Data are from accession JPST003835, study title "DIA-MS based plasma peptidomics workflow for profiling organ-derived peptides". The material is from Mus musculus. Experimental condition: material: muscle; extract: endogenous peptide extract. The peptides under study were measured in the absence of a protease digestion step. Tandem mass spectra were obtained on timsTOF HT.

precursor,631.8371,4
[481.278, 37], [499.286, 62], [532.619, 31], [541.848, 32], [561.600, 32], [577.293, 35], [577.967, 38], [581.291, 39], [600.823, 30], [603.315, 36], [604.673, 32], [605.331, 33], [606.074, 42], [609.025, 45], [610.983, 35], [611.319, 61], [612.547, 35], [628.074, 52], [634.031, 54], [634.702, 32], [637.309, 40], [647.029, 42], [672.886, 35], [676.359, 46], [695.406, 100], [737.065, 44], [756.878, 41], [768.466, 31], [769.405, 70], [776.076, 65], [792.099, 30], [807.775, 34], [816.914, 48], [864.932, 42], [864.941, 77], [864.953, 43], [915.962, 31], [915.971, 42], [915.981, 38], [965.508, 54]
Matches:
1. KATPTPVTPEMQRVKRNQENIS (prob. 60%)
Interpreted peaks: 864.941 -> y14++, 499.286 -> b5, 695.406 -> b7, 577.293 -> b11++, 769.405 -> b20+++, 481.278 -> b5-H2O